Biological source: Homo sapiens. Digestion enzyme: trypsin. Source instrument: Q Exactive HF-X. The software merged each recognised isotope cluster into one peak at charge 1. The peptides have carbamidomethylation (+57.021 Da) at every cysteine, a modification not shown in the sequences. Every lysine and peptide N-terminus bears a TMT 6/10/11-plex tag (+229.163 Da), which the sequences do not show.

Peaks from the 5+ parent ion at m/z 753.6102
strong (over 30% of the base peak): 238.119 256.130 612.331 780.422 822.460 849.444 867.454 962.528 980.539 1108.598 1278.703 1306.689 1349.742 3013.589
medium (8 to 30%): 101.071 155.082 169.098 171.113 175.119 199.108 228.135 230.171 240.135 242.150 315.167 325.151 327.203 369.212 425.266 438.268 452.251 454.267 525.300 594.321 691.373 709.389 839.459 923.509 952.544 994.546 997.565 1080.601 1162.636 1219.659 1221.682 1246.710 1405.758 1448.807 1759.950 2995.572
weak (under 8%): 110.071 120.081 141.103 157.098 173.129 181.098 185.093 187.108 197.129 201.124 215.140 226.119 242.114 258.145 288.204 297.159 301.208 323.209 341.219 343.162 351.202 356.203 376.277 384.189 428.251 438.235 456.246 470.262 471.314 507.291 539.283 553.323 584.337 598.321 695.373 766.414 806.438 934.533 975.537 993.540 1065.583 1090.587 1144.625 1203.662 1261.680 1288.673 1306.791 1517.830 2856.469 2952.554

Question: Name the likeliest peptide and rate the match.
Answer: AHSSPASLQLGAVSPGTLTPTGVVSGPAATPTAQHLR - 99%

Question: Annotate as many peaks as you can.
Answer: y7 (822.460); b9 (1108.598); b7-H2O (849.444); b11 (1278.703); b4 (612.331); b7 (867.454); b8-H2O (962.528); int SPA (256.130); int SPA-H2O (238.119); b6 (780.422); y13 (1306.689); b12 (1349.742); b8 (980.539); y8 (923.509); y12 (1219.659); b5 (709.389); y11 (1162.636); b4-H2O (594.321); b10 (1221.682); y14 (1405.758); y18 (1759.950); y9 (994.546); cleaved tag (230.171); int PG (155.082); b13 (1448.807); a9 (1080.601); int LG (171.113); b3 (525.300); int TP (199.108); b2 (438.268); y3 (425.266); y1 (175.119); int LQ (242.150); int PASL (369.212); a8 (952.544); int PA (169.098); int PTGVV (454.267); immonium Q (101.071); int GAV (228.135); a7 (839.459); b5-H2O (691.373); int PAA (240.135); int GAVS (315.167); b11-NH3 (1261.680); b1 (301.208); int SPG (242.114); int VS (187.108); int AVS (258.145); y13-H2O (1288.673); int LGAV (341.219); y10 (1065.583); b3-H2O (507.291); int PAATP (438.235); immonium H (110.071); b14-H2O (1517.830); int PGTLT (470.262); int SSPA (343.162); int GPA (226.119); int TP-H2O (181.098); b9-H2O (1090.587); b10-H2O (1203.662); int GPAA (297.159); y2 (288.204); y11-H2O (1144.625); int PA-CO (141.103); a4 (584.337); int GV (157.098); int PAATPT (539.283); y4 (553.323); int SP (185.093); int SL-CO (173.129); int TL (215.140); int TL-H2O (197.129); int SL (201.124)

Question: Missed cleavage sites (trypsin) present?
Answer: None.